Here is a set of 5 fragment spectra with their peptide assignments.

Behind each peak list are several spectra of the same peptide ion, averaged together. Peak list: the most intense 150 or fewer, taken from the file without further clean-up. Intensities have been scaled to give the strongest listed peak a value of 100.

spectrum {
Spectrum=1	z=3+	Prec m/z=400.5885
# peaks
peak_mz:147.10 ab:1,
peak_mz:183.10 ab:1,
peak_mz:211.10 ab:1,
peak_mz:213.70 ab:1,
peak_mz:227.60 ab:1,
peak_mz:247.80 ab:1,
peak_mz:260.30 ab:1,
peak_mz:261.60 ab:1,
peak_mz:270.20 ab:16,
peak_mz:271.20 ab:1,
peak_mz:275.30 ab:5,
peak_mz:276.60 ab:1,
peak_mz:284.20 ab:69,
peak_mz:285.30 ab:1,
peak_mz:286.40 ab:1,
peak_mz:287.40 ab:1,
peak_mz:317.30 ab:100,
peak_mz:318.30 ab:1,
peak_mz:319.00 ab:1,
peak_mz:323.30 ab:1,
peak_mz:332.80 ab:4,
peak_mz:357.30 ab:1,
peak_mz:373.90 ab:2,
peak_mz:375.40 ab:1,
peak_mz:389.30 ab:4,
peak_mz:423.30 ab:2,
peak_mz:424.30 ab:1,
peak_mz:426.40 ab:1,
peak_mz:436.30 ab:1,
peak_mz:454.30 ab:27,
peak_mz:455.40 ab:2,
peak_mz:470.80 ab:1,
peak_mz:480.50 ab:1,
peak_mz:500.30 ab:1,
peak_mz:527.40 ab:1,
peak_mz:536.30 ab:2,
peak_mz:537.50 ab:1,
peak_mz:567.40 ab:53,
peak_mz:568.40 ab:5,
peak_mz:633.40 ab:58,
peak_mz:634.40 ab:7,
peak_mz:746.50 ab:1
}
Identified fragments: 317.30 is y5++ | 284.20 is b5++ | 633.40 is y5 | 567.40 is b5 | 454.30 is b4 | 634.40 is y5 M+1 | 275.30 is b5-H2O++ | 568.40 is b5 M+1 | 332.80 is b6++ | 389.30 is b7++ | 536.30 is y4 | 455.40 is b4 M+1 | 423.30 is y3 | 424.30 is y3 M+1
Rank 1: SRPILPIYLK, 0.90

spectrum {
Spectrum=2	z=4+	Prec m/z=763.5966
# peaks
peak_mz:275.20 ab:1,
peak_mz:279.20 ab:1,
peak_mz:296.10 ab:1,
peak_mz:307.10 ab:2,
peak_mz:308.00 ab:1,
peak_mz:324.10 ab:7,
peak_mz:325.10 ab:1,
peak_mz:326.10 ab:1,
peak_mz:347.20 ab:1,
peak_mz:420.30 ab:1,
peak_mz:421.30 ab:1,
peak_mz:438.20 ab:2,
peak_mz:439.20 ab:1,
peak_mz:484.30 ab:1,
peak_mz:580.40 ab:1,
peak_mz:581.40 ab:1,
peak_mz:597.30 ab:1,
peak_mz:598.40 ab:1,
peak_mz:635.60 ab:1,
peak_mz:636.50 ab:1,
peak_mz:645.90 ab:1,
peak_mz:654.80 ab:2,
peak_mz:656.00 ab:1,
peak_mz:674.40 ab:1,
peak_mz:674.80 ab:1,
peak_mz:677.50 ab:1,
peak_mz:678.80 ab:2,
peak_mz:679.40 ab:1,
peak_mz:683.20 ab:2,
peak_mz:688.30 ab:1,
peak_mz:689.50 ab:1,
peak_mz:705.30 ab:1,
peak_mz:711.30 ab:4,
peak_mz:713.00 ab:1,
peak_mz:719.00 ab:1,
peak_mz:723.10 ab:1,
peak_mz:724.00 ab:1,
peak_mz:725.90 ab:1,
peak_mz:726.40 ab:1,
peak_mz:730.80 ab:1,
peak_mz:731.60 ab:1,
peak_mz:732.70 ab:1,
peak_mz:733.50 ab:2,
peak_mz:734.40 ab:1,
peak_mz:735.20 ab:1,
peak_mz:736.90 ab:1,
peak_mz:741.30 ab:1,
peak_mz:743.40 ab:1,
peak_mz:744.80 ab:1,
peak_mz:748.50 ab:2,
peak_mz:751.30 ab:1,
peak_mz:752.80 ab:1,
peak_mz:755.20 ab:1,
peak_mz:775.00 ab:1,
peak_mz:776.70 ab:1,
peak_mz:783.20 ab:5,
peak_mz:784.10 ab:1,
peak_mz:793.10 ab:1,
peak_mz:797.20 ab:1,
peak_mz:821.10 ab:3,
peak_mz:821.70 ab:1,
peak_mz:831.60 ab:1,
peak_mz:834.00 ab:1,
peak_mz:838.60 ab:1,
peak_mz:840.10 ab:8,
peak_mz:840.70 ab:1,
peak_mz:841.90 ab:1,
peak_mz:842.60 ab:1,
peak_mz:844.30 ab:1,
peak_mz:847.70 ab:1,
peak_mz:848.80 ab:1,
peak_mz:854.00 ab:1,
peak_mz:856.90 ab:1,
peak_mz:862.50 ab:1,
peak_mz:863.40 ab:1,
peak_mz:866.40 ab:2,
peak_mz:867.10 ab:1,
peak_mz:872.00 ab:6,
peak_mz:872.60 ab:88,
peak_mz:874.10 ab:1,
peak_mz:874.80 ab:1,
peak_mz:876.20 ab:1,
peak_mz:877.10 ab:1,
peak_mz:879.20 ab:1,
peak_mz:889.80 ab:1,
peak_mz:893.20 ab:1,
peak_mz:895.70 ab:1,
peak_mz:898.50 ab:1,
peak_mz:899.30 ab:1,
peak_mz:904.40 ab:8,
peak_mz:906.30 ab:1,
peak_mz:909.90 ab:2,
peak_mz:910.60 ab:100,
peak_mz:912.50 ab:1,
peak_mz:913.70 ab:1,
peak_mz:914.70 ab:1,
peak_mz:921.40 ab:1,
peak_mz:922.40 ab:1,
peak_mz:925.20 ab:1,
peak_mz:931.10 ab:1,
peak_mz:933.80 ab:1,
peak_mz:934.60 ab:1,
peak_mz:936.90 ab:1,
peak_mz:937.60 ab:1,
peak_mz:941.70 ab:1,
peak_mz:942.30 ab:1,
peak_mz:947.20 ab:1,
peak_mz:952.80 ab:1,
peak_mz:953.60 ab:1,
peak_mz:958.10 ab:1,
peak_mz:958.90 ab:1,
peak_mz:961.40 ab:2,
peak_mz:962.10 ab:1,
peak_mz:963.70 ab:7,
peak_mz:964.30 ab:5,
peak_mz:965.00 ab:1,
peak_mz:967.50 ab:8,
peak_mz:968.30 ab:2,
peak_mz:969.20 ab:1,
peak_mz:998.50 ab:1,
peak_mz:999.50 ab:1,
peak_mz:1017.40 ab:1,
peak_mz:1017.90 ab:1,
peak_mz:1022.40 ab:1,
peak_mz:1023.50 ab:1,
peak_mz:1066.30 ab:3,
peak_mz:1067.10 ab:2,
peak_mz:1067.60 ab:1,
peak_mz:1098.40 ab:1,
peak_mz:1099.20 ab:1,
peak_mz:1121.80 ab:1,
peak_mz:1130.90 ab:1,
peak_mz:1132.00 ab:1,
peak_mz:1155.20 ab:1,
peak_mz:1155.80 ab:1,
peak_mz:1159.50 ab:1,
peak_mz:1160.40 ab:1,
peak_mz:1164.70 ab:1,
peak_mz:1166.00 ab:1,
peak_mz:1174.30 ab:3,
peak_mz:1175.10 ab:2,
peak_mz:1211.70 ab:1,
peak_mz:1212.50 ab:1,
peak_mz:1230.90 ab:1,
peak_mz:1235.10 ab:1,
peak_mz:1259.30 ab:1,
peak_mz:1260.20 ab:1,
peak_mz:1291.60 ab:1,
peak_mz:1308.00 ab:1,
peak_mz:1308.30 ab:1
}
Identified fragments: 840.10 is y21+++ | 324.10 is b2 | 711.30 is y17+++ | 1066.30 is y17++ | 1174.30 is y19++ | 821.10 is y20+++ | 307.10 is y2
Rank 1: YC(cam)NPGISEPVKIENYQHC(cam)EPSELC(cam)K, 0.99

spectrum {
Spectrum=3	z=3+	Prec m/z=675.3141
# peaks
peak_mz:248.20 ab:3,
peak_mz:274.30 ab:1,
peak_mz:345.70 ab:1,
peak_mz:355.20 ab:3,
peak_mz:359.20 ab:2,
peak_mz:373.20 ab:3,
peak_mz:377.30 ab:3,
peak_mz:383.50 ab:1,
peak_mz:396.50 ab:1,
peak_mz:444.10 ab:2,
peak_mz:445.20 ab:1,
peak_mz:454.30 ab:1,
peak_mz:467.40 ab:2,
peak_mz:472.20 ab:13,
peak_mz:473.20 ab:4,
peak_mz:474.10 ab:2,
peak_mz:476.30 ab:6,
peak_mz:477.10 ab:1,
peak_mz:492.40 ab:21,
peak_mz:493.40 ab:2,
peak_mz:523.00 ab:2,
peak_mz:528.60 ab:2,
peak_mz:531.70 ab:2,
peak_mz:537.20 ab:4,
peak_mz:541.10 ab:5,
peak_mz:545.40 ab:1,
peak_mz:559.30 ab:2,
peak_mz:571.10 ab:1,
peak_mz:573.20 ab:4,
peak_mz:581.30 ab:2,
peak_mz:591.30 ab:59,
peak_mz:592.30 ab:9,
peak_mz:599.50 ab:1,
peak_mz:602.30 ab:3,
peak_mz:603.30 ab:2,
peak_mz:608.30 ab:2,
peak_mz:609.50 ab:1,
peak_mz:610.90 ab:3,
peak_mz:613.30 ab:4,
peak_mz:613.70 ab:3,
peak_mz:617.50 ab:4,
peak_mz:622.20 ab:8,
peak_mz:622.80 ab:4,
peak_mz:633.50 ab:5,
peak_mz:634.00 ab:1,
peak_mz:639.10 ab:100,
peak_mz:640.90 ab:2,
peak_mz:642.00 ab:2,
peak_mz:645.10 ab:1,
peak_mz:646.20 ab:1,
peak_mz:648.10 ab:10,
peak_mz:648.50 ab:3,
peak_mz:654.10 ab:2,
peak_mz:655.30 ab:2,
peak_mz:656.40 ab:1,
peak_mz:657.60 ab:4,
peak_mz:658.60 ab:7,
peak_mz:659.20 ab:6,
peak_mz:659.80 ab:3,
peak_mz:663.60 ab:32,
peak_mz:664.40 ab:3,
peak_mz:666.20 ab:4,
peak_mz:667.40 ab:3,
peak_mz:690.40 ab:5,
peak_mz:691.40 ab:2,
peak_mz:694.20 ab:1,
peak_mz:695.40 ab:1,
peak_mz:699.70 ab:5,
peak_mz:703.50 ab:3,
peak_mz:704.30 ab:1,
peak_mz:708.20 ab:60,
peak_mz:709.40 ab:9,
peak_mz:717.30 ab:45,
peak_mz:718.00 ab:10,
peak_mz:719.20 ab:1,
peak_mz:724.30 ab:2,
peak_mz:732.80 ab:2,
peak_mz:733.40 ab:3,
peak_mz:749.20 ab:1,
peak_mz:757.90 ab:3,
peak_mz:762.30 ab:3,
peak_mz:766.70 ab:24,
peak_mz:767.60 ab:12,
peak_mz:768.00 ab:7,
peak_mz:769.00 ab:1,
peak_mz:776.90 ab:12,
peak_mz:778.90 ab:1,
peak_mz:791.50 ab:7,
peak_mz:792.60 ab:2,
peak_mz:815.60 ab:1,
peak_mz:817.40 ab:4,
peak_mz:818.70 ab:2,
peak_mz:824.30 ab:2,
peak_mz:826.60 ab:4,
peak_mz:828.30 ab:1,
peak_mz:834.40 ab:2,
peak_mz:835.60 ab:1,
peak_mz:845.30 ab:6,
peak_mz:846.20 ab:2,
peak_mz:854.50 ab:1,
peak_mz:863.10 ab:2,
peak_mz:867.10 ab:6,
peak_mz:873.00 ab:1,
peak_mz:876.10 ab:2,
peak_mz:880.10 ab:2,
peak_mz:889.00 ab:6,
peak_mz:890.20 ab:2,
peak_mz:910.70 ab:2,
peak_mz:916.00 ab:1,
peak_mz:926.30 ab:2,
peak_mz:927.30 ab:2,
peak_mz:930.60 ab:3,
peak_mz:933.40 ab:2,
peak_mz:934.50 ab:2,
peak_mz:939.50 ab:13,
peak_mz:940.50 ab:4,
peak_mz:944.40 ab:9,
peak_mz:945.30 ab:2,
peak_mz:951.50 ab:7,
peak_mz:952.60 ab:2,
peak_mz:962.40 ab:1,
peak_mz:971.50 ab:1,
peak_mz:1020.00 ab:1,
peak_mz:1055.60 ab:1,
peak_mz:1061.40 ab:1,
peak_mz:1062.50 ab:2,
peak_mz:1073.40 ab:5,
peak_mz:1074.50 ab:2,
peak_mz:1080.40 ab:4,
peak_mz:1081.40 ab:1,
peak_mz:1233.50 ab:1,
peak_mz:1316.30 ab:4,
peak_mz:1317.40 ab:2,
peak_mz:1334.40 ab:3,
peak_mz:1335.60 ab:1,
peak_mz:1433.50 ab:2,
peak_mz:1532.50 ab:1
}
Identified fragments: 708.20 is b13-H2O++ | 591.30 is y5 | 717.30 is b13++ | 766.70 is b14++ | 492.40 is y4 | 939.50 is b17++ | 472.20 is b4 | 776.90 is y14++ | 648.10 is y11++ | 592.30 is y5 M+1 | 944.40 is b9 | 791.50 is y7 | 951.50 is y8 | 845.30 is b8 | 889.00 is b16++ | 690.40 is y6 | 1073.40 is b10 | 1080.40 is y9 | 537.20 is b10++ | 473.20 is b4 M+1 | 826.60 is y15++ | 377.30 is y3 | 355.20 is b3-H2O | 733.40 is y13++ | 248.20 is y2 | 373.20 is b3 | 945.30 is b9 M+1 | 493.40 is y4 M+1 | 655.30 is b6-H2O | 1074.50 is b10 M+1 | 876.10 is y16++ | 1433.50 is b13 | 846.20 is b8 M+1 | 952.60 is y8 M+1 | 792.60 is y7 M+1 | 691.40 is y6 M+1 | 1081.40 is y9 M+1
Rank 1: WSVVSNGDVEC(cam)TVVDETK, 0.99

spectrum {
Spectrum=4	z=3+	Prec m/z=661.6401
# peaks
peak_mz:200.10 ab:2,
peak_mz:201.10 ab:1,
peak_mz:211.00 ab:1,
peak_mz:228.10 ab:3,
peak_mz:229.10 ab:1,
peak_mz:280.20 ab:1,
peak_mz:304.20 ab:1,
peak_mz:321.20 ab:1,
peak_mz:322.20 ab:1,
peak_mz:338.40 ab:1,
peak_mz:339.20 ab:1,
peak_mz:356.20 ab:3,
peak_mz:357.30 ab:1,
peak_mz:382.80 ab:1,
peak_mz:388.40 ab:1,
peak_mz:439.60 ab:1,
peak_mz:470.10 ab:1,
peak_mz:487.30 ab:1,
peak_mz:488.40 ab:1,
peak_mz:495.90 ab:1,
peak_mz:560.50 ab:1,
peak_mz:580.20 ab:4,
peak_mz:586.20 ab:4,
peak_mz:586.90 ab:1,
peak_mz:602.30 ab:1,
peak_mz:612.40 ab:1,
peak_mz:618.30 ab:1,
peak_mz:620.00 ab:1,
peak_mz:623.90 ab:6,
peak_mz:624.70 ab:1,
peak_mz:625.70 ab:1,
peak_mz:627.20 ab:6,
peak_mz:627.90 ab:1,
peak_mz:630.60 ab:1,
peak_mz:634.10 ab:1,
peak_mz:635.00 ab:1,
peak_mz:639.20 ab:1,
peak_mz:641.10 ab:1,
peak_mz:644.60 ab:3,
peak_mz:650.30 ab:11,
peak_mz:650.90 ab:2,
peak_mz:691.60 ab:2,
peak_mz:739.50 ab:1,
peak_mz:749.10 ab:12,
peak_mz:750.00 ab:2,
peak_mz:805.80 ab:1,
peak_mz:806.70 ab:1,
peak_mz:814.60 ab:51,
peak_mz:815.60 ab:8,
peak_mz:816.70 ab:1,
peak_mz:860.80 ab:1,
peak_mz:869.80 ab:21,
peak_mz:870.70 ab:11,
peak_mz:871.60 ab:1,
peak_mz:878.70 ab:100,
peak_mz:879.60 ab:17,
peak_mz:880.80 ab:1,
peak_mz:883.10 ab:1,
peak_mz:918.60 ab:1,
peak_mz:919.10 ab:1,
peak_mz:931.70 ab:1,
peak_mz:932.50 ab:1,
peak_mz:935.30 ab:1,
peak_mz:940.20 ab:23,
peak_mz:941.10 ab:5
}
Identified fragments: 878.70 is y14++ | 814.60 is y13++ | 869.80 is y14-H2O++ or y14-NH3++ | 749.10 is y12++ | 623.90 is y15+++ | 356.20 is b3 | 228.10 is b2 | 200.10 is a2 | 691.60 is y11++ | 357.30 is b3 M+1
Rank 1: NLQMDDFELLC(cam)TDGRR, 0.90

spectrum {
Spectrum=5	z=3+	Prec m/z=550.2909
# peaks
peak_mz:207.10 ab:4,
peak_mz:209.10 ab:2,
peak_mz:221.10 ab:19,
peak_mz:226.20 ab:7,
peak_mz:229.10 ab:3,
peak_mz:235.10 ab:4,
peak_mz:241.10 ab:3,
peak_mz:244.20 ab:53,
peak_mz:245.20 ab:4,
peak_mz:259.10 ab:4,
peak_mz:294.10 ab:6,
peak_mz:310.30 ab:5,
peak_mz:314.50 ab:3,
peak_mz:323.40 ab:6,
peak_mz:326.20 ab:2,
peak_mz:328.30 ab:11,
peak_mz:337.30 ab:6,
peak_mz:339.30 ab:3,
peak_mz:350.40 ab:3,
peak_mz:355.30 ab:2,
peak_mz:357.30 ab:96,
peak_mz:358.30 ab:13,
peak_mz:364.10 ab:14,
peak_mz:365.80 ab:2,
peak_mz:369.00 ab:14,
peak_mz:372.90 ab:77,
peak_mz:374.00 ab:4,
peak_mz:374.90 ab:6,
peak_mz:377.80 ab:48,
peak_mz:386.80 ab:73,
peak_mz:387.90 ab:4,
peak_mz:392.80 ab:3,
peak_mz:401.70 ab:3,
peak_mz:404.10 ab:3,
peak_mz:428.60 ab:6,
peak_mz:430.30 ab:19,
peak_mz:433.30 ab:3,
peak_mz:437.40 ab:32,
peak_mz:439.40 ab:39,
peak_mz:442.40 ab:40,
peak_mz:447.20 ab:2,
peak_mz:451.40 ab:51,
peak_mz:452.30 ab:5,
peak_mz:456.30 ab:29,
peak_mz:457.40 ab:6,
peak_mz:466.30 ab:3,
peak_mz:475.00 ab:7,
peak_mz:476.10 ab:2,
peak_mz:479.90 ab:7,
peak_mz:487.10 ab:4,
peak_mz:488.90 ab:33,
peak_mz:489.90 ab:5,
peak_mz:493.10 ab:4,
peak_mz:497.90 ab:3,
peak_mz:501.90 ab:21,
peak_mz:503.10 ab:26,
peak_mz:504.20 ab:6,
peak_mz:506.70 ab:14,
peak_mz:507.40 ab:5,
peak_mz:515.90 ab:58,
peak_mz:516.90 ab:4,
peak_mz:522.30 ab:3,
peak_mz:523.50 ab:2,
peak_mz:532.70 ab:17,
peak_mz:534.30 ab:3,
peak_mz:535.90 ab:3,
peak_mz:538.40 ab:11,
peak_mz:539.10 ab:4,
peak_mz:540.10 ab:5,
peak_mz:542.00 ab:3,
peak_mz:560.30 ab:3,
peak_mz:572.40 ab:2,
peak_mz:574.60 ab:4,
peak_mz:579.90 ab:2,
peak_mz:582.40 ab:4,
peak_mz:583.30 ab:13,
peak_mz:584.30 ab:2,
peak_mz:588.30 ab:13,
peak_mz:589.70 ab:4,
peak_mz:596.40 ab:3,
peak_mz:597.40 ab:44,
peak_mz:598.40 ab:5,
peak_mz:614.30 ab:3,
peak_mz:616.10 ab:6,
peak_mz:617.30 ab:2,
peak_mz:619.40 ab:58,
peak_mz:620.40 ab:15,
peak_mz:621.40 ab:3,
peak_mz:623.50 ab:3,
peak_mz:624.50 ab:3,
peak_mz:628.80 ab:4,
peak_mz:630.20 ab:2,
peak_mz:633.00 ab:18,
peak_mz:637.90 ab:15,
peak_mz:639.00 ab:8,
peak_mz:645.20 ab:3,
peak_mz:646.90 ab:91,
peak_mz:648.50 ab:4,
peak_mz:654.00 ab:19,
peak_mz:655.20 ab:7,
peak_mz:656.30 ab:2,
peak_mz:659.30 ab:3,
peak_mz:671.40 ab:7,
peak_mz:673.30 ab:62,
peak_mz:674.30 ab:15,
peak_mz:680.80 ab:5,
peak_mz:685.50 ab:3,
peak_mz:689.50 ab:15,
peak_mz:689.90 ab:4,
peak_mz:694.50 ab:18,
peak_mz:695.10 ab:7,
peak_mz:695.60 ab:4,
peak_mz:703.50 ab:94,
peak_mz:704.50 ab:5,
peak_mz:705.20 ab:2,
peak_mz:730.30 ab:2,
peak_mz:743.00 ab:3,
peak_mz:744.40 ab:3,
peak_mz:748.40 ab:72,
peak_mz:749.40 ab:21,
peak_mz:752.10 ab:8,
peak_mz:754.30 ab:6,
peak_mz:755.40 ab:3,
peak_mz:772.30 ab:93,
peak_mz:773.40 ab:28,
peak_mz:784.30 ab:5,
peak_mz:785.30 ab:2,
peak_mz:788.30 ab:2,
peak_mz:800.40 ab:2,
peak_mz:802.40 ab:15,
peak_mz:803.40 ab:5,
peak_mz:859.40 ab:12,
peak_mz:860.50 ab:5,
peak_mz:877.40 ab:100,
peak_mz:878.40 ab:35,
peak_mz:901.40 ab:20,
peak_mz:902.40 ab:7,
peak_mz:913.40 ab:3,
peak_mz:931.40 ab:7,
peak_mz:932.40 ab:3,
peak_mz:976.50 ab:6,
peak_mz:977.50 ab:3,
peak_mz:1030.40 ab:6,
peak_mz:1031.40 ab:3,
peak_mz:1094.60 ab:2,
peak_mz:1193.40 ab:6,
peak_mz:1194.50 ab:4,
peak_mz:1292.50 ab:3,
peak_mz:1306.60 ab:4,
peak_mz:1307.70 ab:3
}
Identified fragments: 877.40 is y7 | 357.30 is y3 | 703.50 is b12++ | 772.30 is b7 | 646.90 is b11++ | 386.80 is b7++ | 748.40 is y6 | 673.30 is b6 | 619.40 is y5 | 515.90 is b9++ | 244.20 is y2 | 451.40 is b8++ | 377.80 is b7-H2O++ | 597.40 is b10++ | 442.40 is b8-H2O++ | 439.40 is y7++ | 878.40 is y7 M+1 | 488.90 is y8++ | 456.30 is y4 | 773.40 is b7 M+1 | 749.40 is y6 M+1 | 901.40 is b8 | 430.30 is y7-H2O++ | 694.50 is b12-H2O++ | 674.30 is b6 M+1 | 637.90 is b11-H2O++ | 620.40 is y5 M+1 | 506.70 is b9-H2O++ | 358.30 is y3 M+1 | 588.30 is b10-H2O++ | 859.40 is y7-H2O | 752.10 is b13++ | 902.40 is b8 M+1 | 976.50 is y8 | 457.40 is y4 M+1 | 1030.40 is b9 | 860.50 is y7-H2O M+1 | 1292.50 is b11 | 1031.40 is b9 M+1 | 977.50 is y8 M+1 | 560.30 is b5 | 326.20 is b3
Rank 1: TSHSFLVEEYVLPK, 0.99

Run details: Organism of origin: Gallus gallus. Fragmentation method: CID. Expect fragment mass errors of up to 0.5 m/z.